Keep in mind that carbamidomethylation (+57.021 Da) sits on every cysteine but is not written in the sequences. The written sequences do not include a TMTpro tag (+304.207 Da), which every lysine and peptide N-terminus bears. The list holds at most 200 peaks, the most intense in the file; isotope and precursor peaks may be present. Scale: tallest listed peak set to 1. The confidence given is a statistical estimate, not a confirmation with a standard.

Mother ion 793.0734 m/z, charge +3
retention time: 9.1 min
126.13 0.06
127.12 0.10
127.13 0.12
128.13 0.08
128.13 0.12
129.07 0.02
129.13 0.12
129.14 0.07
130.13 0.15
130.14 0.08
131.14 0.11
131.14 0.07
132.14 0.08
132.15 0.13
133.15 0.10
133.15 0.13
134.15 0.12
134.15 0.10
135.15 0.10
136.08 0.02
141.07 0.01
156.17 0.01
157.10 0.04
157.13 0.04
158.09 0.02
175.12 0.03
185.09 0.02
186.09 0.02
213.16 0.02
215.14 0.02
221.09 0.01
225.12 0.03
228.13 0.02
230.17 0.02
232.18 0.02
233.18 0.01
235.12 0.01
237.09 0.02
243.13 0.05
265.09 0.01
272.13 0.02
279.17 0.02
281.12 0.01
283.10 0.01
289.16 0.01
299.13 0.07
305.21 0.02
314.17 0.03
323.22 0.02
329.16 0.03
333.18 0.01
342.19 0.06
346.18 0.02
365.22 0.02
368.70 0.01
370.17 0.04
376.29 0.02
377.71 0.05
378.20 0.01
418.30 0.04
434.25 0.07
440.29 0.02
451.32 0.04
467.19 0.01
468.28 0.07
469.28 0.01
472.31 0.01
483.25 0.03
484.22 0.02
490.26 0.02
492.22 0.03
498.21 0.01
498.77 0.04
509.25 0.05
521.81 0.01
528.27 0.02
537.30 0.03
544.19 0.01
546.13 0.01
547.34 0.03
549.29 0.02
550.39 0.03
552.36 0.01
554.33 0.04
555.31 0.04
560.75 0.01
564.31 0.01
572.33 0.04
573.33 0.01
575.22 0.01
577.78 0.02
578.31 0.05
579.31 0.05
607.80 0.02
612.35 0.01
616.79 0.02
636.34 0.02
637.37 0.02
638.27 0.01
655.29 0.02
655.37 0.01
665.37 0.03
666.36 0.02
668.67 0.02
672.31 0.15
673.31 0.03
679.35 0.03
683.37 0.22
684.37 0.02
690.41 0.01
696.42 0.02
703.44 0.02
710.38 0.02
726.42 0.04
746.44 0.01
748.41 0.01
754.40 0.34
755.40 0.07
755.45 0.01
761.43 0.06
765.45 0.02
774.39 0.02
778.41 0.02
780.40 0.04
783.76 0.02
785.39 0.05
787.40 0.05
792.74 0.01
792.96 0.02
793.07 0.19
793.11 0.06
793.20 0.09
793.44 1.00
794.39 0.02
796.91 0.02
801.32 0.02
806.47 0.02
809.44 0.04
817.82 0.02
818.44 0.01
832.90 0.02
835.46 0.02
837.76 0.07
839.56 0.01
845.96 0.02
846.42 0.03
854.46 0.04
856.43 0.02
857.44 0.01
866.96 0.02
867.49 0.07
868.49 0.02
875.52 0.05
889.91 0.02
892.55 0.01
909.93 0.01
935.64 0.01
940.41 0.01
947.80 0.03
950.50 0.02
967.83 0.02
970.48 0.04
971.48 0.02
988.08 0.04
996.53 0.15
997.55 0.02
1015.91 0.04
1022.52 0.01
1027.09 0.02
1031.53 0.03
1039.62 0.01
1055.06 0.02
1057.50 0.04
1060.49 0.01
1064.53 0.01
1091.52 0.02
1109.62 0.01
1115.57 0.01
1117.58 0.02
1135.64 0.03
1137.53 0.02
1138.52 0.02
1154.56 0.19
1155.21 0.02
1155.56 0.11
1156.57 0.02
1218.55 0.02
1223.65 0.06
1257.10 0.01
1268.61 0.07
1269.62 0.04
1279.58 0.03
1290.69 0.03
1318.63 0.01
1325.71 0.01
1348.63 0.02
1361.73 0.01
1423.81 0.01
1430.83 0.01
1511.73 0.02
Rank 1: YSQAIELNPSNAIYYGNR, secure
Mods: only the fixed ones; Chemical formula: C100[13C]7H162N26[15N]2O33; Explained intensity: 55%; Peptide ends: one end was not made by the enzyme; Order not fixed by the main ion series: none
Annotation: b4 = 754.40; b3 = 683.37; p+++ = 793.07; y10 = 1154.56; tag reporter = 130.13; y5 = 672.31; b6 = 996.53; tag reporter = 133.15; tag reporter = 132.15; tag reporter = 134.15; tag reporter = 128.13; tag reporter = 129.13; tag reporter = 127.13; y10 13C = 1155.56; tag reporter = 131.14; tag reporter = 134.15; tag reporter = 133.15; tag reporter = 135.15; tag reporter = 127.12; tag reporter = 132.14; tag reporter = 128.13; tag reporter = 130.14; tag reporter = 131.14; y11 = 1268.61; tag reporter = 129.14; b1 = 468.28; b4 13C = 755.40; b5 = 867.49; int. NPS = 299.13; tag reporter = 126.13; b8 = 1223.65; int. IE = 243.13; p-NH3+++ = 787.40; y6 = 785.39; y4 = 509.25; y8 = 970.48; int. PSNA = 370.17; b2 = 555.31; y11 13C = 1269.62; y9 = 1057.50; int. PS-CO = 157.10; y5 13C = 673.31; y1 = 175.12; b3-H2O = 665.37; y3-NH3 = 329.16; y4-NH3 = 492.22; int. PSNAI = 483.25; int. AIE = 314.17; int. IE-H2O = 225.12; b2-H2O = 537.30; y5-NH3 = 655.29; y10-NH3 = 1137.53; y7 = 856.43; imm(Y) = 136.08; y1-NH3 = 158.09; int. LN = 228.13; y3 = 346.18; y10 13C2 = 1156.57; a1 = 440.29; y10++ = 577.78; int. IE-CO = 215.14; int. PS = 185.09; b3 13C = 684.37; y2-NH3 = 272.13; y8 13C = 971.48; tag ion = 305.21; y7 13C = 857.44; a3 = 655.37; y2 = 289.16; int. YG = 221.09; b1 13C = 469.28; b7 = 1109.62; int. NPS-H2O = 281.12

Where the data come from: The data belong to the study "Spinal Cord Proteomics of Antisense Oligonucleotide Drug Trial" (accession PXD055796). Material from Homo sapiens was analysed. The sample: run type: fraction series; material: spinal cord tissue; extract: high-pH reversed-phase peptide fraction; fraction: 87. enzyme=trypsin. The instrument was Orbitrap Astral, and the fragmentation method was HCD.